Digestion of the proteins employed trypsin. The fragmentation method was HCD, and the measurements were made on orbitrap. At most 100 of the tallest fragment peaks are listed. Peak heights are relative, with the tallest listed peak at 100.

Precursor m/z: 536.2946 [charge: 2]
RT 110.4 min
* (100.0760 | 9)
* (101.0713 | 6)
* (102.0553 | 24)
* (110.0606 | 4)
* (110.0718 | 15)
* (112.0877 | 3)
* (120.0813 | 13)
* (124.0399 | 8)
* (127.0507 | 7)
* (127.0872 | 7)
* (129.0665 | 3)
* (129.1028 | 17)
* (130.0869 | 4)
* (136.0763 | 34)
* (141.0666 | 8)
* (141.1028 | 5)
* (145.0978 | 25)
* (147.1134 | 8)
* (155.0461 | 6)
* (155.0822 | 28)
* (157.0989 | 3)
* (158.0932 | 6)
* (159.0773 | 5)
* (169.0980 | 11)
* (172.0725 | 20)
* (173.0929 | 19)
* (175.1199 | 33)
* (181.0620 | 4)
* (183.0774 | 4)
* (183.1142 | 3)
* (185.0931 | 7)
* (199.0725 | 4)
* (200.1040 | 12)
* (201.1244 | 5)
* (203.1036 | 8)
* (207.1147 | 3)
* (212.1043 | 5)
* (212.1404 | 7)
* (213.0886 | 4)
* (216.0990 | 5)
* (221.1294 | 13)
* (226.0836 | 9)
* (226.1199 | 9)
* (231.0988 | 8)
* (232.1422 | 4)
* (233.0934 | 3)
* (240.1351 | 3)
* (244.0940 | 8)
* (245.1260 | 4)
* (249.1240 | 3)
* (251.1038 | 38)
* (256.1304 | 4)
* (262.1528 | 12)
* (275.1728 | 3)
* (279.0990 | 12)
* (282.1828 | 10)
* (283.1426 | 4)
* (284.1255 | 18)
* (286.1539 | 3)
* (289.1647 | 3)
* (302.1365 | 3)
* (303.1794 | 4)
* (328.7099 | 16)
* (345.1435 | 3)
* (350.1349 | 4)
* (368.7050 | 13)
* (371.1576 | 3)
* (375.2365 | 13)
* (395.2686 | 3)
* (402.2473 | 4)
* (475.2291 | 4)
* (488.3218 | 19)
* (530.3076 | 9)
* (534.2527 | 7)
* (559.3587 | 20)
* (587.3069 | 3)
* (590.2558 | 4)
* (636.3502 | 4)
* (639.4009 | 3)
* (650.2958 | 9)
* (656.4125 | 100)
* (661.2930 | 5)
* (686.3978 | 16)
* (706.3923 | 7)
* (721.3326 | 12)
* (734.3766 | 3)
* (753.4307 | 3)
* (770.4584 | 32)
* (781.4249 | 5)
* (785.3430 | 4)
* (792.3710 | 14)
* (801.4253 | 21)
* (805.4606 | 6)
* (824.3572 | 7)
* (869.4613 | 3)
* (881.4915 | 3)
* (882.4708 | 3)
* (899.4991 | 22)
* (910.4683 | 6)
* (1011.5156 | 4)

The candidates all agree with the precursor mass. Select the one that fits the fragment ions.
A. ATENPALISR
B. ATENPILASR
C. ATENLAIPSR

Answer: A
How many b and y ions match? 11 for A, 9 for B and 8 for C.

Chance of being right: 99%
Peak annotations: 102.0553 = imm(E); 112.0877 = imm(R-NH3); 145.0978 = a2; 155.0822 = b2-H2O; 158.0932 = y1-NH3; 173.0929 = b2; 175.1199 = y1; 245.1260 = y2-NH3; 262.1528 = y2; 282.1828 = internal PAL; 283.1426 = internal NPA; 284.1255 = b3-H2O; 302.1365 = b3; 328.7099 = y6++; 345.1435 = internal TEN; 375.2365 = y3; 395.2686 = internal PALI; 488.3218 = y4; 559.3587 = y5; 656.4125 = y6; 753.4307 = y7-NH3; 770.4584 = y7; 881.4915 = y8-H2O; 882.4708 = y8-NH3; 899.4991 = y8